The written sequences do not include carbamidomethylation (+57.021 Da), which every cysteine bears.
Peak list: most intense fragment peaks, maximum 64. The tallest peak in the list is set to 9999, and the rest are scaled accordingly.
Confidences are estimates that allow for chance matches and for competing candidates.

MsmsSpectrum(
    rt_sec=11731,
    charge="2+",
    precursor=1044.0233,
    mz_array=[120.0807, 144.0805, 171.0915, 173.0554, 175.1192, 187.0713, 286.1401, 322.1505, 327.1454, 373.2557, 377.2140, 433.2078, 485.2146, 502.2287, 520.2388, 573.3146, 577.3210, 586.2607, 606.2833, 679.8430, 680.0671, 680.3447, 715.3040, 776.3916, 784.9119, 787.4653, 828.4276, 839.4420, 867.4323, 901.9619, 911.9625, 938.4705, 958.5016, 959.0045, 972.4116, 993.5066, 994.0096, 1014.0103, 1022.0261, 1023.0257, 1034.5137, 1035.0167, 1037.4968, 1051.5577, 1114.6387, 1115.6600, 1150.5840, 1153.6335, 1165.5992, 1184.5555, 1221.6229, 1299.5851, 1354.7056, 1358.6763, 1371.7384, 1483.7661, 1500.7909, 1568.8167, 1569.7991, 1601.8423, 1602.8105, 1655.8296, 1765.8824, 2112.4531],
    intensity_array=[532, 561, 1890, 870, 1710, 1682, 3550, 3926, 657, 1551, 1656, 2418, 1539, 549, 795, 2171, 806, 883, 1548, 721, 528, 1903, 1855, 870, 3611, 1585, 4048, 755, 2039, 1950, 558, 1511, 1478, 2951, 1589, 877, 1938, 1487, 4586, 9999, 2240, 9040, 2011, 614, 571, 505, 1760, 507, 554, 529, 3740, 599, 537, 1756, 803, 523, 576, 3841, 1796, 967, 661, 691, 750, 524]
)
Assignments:
ion	m/z
y1+	175.1192
y3+	377.2140
y6+	606.2833
y8+	776.3916
y10+	1037.4968
y11+	1150.5840
y12+	1221.6229
y13+	1358.6763
y13++	679.8430
y15+	1568.8167
y15++	784.9119
y16++	828.4276
y17++	901.9619
y18++	958.5016
prec-H2O++	1035.0167
imm F	120.0807
y18++ isotope	959.0045
First choice: (ac)-ELFSPLHALNFGIGGDTTR
Confidence: high, 90%
Calculated mass: 2086.0484 Da | Error: -7.8 ppm | Protein: Platelet-activating factor acetylhydrolase IB subunit alpha2 (PAFAH1B2, P68402) | Residues: 61-79 | Protein's organism: Homo sapiens

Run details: In terms of species, the sample is from Homo sapiens. Sample details: material: cells; strain: 143B.TK- and its rho0 derivative (mixed); method: SILAC labelling, Q Exactive; silac mix: rho0 cells versus parental 143B.TK- cells. Proteins were subjected to digestion with trypsin. Fragmentation = HCD.